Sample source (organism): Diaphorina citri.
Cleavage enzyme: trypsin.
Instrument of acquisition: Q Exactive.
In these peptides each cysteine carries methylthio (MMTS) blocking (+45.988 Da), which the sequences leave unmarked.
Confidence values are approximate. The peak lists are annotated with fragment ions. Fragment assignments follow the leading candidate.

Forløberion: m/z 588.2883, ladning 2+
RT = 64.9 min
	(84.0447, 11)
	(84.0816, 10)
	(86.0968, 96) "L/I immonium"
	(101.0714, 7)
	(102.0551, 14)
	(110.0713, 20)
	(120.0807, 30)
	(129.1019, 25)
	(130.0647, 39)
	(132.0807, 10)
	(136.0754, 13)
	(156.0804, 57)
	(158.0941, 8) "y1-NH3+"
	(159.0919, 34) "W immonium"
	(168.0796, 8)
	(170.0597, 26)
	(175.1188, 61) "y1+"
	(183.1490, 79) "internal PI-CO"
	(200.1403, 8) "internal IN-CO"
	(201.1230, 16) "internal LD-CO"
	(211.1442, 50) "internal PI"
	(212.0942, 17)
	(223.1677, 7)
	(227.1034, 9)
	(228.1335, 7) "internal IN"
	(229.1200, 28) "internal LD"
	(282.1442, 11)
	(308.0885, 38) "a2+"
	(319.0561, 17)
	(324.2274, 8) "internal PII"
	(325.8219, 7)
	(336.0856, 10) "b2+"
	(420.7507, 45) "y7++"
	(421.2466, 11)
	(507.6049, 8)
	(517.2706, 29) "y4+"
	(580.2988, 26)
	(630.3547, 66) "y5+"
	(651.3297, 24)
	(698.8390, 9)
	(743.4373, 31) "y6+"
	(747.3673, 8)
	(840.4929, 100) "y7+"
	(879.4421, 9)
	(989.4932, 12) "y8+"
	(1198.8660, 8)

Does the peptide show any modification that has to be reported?
No.

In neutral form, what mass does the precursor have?
The neutral mass is 1174.562 Da, from (m/z − 1.00728) × 2.

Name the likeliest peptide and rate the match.
WCPIINLDR
Confidence: 0.99

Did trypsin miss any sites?
Zero missed sites.

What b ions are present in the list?
b2.